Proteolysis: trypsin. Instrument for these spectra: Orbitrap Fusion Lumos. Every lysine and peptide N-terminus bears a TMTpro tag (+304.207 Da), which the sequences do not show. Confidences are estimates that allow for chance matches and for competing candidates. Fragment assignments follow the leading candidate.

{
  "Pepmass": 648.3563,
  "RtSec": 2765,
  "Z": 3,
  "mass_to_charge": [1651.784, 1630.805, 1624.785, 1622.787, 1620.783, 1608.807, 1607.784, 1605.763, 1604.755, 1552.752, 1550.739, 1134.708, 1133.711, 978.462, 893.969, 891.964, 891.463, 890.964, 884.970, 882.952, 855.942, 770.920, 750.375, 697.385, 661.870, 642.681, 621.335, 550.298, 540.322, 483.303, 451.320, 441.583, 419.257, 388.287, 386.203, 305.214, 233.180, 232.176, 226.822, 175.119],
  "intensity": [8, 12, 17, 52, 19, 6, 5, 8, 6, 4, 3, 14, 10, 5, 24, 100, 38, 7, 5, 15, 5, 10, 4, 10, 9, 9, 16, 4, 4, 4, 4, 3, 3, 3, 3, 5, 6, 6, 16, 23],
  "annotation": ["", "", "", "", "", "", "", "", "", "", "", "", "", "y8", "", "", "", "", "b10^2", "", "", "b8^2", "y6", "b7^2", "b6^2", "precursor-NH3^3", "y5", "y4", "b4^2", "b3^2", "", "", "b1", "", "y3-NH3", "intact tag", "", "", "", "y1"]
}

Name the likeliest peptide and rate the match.
#1 NNKNNEAFLDR, 0.99

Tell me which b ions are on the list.
b1, b3, b4, b6, b7, b8 and b10.

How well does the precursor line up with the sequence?
The computed m/z is 648.3579; the error is therefore -2.4 ppm.

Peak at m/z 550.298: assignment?
m/z 550.298 is assigned as y4, that is, the last 4 residues (FLDR), charge 1+.

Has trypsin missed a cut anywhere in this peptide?
The number of missed sites is 1: after K3.